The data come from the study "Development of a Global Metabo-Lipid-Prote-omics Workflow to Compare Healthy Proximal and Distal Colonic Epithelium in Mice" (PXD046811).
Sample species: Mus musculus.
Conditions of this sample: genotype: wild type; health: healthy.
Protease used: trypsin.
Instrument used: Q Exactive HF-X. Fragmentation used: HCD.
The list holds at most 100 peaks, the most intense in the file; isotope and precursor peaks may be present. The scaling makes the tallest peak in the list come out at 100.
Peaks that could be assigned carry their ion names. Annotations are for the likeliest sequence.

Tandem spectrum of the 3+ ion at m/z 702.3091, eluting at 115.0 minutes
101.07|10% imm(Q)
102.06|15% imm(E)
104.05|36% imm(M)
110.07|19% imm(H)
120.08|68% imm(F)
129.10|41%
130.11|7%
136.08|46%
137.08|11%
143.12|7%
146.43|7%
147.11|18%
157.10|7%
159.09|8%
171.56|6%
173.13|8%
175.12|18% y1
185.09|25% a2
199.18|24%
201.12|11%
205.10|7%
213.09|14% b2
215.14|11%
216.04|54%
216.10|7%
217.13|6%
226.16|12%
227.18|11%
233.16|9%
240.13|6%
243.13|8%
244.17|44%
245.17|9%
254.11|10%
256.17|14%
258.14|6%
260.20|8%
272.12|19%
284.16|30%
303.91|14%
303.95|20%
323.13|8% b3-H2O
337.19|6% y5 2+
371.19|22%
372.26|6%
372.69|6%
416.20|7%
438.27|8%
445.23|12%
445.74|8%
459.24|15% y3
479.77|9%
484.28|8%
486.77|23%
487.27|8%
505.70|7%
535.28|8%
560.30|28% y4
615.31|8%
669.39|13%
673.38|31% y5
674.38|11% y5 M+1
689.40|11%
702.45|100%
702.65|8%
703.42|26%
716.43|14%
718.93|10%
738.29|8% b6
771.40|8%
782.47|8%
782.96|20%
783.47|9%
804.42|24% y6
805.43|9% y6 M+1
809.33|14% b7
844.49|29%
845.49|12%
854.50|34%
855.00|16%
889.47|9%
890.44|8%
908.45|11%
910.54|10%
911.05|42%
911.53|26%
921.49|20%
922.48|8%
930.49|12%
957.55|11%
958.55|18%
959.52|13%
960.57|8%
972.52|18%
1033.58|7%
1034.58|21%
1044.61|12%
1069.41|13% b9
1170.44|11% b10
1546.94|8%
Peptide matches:
1. [Formyl]-PSQMEHAMETMMLTFHR (possible, 60%)
2. PS[Formyl]QMEHAMETMMLTFHR (unlikely, 5%)
The doubt is over which residue is modified.
Precursor neutral mass: 2103.905 Da